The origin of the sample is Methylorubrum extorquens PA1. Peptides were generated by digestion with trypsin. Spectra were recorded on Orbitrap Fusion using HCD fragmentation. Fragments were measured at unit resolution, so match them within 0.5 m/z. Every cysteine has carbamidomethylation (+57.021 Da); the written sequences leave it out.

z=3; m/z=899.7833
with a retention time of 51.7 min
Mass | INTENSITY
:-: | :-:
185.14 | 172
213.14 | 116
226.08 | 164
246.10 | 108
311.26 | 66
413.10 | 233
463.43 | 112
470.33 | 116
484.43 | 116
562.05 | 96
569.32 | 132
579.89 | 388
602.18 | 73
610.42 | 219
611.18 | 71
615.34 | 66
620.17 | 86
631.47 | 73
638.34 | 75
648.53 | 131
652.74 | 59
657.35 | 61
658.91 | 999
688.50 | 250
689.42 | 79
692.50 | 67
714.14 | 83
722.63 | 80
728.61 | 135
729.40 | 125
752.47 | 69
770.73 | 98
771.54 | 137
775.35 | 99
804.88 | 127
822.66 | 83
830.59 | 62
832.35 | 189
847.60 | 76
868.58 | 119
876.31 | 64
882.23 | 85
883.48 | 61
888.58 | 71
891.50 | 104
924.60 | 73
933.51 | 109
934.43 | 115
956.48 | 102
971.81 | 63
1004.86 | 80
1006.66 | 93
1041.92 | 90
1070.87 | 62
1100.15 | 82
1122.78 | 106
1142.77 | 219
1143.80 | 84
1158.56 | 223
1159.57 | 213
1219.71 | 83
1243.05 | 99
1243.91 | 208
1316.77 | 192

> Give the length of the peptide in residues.
Residues: 25.

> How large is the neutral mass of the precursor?
2696.328 Da = 3 × (m/z − 1.00728).

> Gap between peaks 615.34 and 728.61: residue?
Gap of 113.27 observed, consistent with residue mass 113.08 for leucine or isoleucine (L/I).

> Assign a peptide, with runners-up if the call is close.
IRESELPVNVTTAEPQTGSPETDAR (99%)

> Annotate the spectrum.
246.10  y2
688.50  y6
775.35  y7
832.35  y8
933.51  y9
1158.56  y11
579.89  y11++
830.59  y16++
1041.92  y20++
615.34  b5
728.61  b6
924.60  b8
569.32  b10++
620.17  b11++
770.73  b14++
689.42  y6 iso1

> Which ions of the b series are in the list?
b5, b6, b8, b10, b11 and b14.